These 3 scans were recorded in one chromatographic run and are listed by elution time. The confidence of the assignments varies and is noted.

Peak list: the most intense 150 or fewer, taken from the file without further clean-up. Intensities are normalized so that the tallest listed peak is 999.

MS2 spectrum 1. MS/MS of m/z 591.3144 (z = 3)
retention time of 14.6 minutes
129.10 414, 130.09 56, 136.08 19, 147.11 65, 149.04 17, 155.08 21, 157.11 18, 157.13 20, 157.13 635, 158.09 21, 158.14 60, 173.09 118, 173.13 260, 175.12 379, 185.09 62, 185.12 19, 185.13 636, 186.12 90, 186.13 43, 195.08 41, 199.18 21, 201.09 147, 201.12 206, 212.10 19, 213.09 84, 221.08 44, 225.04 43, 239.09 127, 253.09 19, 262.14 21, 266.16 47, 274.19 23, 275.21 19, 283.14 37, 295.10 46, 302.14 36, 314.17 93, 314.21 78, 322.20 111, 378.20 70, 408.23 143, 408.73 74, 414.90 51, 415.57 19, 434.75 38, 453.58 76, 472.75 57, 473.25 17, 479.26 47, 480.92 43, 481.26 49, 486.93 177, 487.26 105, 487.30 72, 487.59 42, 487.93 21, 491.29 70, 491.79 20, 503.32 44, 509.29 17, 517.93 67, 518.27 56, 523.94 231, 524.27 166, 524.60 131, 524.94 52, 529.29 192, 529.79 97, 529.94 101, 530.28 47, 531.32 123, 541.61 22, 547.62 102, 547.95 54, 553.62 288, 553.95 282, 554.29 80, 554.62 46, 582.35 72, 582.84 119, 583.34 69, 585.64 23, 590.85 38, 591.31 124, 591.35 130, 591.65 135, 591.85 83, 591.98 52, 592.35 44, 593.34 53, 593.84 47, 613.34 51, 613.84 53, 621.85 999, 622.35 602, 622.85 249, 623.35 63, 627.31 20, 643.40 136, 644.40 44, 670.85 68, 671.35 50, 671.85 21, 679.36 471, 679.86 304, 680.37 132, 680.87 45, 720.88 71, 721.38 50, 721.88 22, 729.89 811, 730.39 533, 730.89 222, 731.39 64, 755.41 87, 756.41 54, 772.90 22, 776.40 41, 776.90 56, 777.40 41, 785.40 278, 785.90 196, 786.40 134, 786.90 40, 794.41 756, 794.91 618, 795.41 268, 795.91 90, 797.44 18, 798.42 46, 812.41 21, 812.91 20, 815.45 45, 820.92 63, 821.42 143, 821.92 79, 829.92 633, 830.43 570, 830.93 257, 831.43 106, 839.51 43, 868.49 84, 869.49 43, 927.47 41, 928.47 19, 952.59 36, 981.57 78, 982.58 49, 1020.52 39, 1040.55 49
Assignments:
- y(1) +R, 175.12
- y(2) +V, 274.19
- y(4) +NV, 487.30
- y(5) +R, 643.40
- y(5)^2, 322.20
- y(7) +GD, 815.45
- y(7)^2, 408.23
- y(8)^2 +E, 472.75
- y(9)^2 +L, 529.29
- y(10)^2 +K, 593.34
- y(11)^2 +G, 621.85
- y(12)^2 +N[+0.9840], 679.36
- y(13)^2 +T, 729.89
- y(13)^3, 486.93
- y(14)^2 +E, 794.41
- y(14)^3, 529.94
- y(15)^2 +A, 829.92
- y(15)^3, 553.62
- b(2) +IA, 185.13
- b(3) +E, 314.17
- y(1)-H2O, 157.11
- y(1)-NH3, 158.09
- y(7)-H2O, 797.44
- y(7)-NH3, 798.42
- y(8)-NH3, 927.47
- y(9)-NH3, 1040.55
- y(11)-NH3^2, 613.34
- y(12)-NH3^2, 670.85
- y(13)-H2O^2, 720.88
- y(14)-H2O^2, 785.40
- y(15)-H2O^2, 820.92
- y(15)-NH3^2, 821.42
- a(2), 157.13
- p-NH3^3, 585.64
- AE-CO internal, 173.09
- GK internal, 186.12
- AE internal, 201.09
- AET internal, 302.14
- a(2) isotope, 158.14
- b(2) isotope, 186.13
- y(7)^2 isotope, 408.73
- y(8)^2 isotope, 473.25
- y(13)^3 isotope, 487.26
- y(13)^3 2nd isotope, 487.59
- y(13)^3 3rd isotope, 487.93
- y(9)^2 isotope, 529.79
- y(14)^3 isotope, 530.28
- y(15)^3 isotope, 553.95
- y(15)^3 2nd isotope, 554.29
- y(15)^3 3rd isotope, 554.62
- y(10)^2 isotope, 593.84
- y(11)-NH3^2 isotope, 613.84
- y(11)^2 isotope, 622.35
- y(11)^2 2nd isotope, 622.85
- y(11)^2 3rd isotope, 623.35
- y(5) isotope, 644.40
- y(12)-NH3^2 isotope, 671.35
- y(12)-NH3^2 2nd isotope, 671.85
- y(12)^2 isotope, 679.86
- y(12)^2 2nd isotope, 680.37
- y(12)^2 3rd isotope, 680.87
- y(13)-H2O^2 isotope, 721.38
- y(13)-H2O^2 2nd isotope, 721.88
- y(13)^2 isotope, 730.39
- y(13)^2 2nd isotope, 730.89
- y(13)^2 3rd isotope, 731.39
- y(14)-H2O^2 isotope, 785.90
- y(14)-H2O^2 2nd isotope, 786.40
- y(14)-H2O^2 3rd isotope, 786.90
- y(14)^2 isotope, 794.91
- y(14)^2 2nd isotope, 795.41
- y(14)^2 3rd isotope, 795.91
- y(15)-NH3^2 isotope, 821.92
- y(15)^2 isotope, 830.43
- y(15)^2 2nd isotope, 830.93
- y(15)^2 3rd isotope, 831.43
- y(8)-NH3 isotope, 928.47
ID: IAETN[+0.9840]GKLEGDRNVVR
P(correct): 99%

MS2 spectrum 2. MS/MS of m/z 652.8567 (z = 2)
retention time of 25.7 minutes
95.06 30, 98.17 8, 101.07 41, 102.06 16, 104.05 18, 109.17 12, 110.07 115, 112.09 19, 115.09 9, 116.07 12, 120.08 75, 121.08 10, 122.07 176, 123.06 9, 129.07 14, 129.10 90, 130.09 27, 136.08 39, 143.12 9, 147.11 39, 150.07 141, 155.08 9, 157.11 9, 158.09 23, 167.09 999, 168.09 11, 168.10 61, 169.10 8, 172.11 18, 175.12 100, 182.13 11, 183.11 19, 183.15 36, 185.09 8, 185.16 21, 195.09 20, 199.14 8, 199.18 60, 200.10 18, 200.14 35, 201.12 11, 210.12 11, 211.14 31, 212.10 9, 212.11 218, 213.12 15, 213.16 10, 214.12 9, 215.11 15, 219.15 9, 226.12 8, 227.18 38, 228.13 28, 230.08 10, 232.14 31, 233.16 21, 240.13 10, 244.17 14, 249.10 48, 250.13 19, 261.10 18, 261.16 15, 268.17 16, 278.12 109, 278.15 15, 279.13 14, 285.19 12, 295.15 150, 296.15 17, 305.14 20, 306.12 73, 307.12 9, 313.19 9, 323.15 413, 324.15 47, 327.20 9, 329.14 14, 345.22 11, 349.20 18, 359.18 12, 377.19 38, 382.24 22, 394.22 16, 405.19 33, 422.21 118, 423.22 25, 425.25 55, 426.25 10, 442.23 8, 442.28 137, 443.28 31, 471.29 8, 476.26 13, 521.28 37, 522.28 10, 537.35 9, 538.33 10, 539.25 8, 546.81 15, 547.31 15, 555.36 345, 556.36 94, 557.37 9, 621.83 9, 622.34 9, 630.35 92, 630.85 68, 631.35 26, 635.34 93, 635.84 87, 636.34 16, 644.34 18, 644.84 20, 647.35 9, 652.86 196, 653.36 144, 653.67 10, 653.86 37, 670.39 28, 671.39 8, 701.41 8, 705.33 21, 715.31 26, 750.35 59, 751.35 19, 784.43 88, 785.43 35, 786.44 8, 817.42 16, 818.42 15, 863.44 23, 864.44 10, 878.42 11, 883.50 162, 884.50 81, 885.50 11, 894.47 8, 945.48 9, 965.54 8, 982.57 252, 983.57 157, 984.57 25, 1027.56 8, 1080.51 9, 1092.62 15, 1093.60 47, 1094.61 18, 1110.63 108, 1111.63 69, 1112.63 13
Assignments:
- y(1) +R, 175.12
- y(2) +G, 232.14
- y(3) +L, 345.22
- y(4) +P, 442.28
- y(5) +L, 555.36
- y(6) +D, 670.39
- y(7) +N, 784.43
- y(8) +V, 883.50
- y(9) +V, 982.57
- y(10) +Q, 1110.63
- b(1) +[+57.0215]-H, 195.09
- b(2) +Q, 323.15
- b(3) +V, 422.21
- b(4) +V, 521.28
- b(6) +ND, 750.35
- b(7) +L, 863.44
- y(1)-H2O, 157.11
- y(1)-NH3, 158.09
- y(2)-NH3, 215.11
- y(4)-NH3, 425.25
- y(5)-NH3, 538.33
- y(9)-NH3, 965.54
- y(10)-H2O, 1092.62
- y(10)-NH3, 1093.60
- y(10)-H2O^2, 546.81
- b(2)-H2O, 305.14
- b(2)-NH3, 306.12
- b(3)-NH3, 405.19
- a(1), 167.09
- a(2), 295.15
- a(3), 394.22
- p-NH3^2, 644.34
- p^2, 652.86
- LP-CO internal, 183.15
- VV internal, 199.14
- QV-CO internal, 200.14
- LP internal, 211.14
- VN internal, 214.12
- QV internal, 228.13
- ND internal, 230.08
- PLG internal, 268.17
- VVN internal, 313.19
- QVV internal, 327.20
- VND internal, 329.14
- VNDL internal, 442.23
- immonium Q, 101.07
- immonium H, 110.07
- immonium R-NH3, 112.09
- a(1) isotope, 168.10
- a(1) 2nd isotope, 169.10
- a(2) isotope, 296.15
- b(2)-NH3 isotope, 307.12
- b(2) isotope, 324.15
- b(3) isotope, 423.22
- y(4)-NH3 isotope, 426.25
- y(4) isotope, 443.28
- b(4) isotope, 522.28
- y(10)-H2O^2 isotope, 547.31
- y(5) isotope, 556.36
- y(5) 2nd isotope, 557.37
- p-NH3^2 isotope, 644.84
- p^2 isotope, 653.36
- p^2 2nd isotope, 653.86
- y(6) isotope, 671.39
- b(6) isotope, 751.35
- y(7) isotope, 785.43
- y(7) 2nd isotope, 786.44
- b(7) isotope, 864.44
- y(8) isotope, 884.50
- y(8) 2nd isotope, 885.50
- y(9) isotope, 983.57
- y(9) 2nd isotope, 984.57
- y(10)-NH3 isotope, 1094.61
- y(10) isotope, 1111.63
- y(10) 2nd isotope, 1112.63
ID: [+57.0215]-HQVVNDLPLGR
P(correct): 65%
Other contenders: H[+57.0215]QVVNDLPLGR (25%)

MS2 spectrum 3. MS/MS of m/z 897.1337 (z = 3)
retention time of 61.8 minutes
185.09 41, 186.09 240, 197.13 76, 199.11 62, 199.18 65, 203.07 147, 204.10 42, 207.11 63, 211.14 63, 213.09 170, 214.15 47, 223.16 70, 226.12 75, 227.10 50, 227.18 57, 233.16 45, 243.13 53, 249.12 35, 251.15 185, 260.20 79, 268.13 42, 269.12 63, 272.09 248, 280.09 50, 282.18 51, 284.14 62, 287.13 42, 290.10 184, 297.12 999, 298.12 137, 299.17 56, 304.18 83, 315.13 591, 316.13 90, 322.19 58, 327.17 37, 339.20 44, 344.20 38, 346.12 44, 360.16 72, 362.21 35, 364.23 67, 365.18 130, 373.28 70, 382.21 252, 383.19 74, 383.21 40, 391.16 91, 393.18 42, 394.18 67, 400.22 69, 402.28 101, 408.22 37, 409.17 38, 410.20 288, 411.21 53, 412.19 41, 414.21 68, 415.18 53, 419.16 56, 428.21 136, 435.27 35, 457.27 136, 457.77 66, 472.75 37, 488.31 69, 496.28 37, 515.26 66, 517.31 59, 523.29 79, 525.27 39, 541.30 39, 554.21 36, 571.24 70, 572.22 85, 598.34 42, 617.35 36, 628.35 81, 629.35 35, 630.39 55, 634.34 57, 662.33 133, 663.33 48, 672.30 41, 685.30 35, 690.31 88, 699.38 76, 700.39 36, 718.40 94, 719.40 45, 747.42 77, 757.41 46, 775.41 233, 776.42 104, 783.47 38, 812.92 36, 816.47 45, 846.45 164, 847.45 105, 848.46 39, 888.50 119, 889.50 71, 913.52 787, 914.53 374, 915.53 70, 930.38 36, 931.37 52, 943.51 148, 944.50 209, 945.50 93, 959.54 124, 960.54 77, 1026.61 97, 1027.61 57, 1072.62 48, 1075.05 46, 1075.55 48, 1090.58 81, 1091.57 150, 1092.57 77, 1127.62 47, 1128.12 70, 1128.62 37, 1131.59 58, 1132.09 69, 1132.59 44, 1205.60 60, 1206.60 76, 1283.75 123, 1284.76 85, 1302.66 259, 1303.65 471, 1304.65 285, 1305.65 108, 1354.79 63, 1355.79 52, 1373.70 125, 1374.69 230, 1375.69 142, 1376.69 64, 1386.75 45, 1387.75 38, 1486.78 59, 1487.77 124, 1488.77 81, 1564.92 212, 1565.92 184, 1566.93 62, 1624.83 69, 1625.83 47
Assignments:
- y(2) +IK, 260.20
- y(3) +L, 373.28
- y(4) +D, 488.31
- y(5) +E, 617.35
- y(6) +T, 718.40
- y(8) +PQ[+0.9840], 944.50
- y(8)^2, 472.75
- y(9) +F, 1091.57
- y(10) +D, 1206.60
- y(11) +P, 1303.65
- y(12) +A, 1374.69
- y(13) +L, 1487.77
- y(14) +H, 1624.83
- y(14)^2, 812.92
- y(18)^2, 1075.05
- y(19)^2 +L, 1131.59
- b(3) +EGQ, 315.13
- b(4) +I, 428.21
- b(5) +L, 541.30
- b(12), 1386.75
- b(3)-H2O, 297.12
- b(4)-H2O, 410.20
- b(5)-H2O, 523.29
- a(3), 287.13
- a(4), 400.22
- LAP internal, 282.18
- GQI internal, 299.17
- HLA internal, 322.19
- LFT-H2O internal, 344.20
- TED internal, 346.12
- PDF internal, 360.16
- LFT internal, 362.21
- LHL internal, 364.23
- FTY-H2O internal, 394.18
- FTY internal, 412.19
- YLH internal, 414.21
- LHLA internal, 435.27
- TYLH internal, 515.26
- LFTY internal, 525.27
- PQ[+0.9840]TEDL internal, 685.30
- b(3)-H2O isotope, 298.12
- b(3) isotope, 316.13
- b(4)-H2O isotope, 411.21
- y(6) isotope, 719.40
- y(8) isotope, 945.50
- y(18)^2 isotope, 1075.55
- y(9) isotope, 1092.57
- y(19)^2 isotope, 1132.09
- y(19)^2 2nd isotope, 1132.59
- y(11) isotope, 1304.65
- y(11) 2nd isotope, 1305.65
- y(12) isotope, 1375.69
- y(12) 2nd isotope, 1376.69
- b(12) isotope, 1387.75
- y(13) isotope, 1488.77
- y(14) isotope, 1625.83
ID: EGQILFTYLHLAPDFPQ[+0.9840]TEDLIK
P(correct): 85%

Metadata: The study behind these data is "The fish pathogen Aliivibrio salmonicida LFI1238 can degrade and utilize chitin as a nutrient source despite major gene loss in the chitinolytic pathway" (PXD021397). The sample comes from Aliivibrio salmonicida LFI1238. Experimental condition: strain: LFI1238; medium: minimal medium with 1% beta-chitin as sole carbon source; time: mid-exponential phase. Cleavage enzyme: trypsin. Fragmentation by HCD; spectra measured on Q Exactive.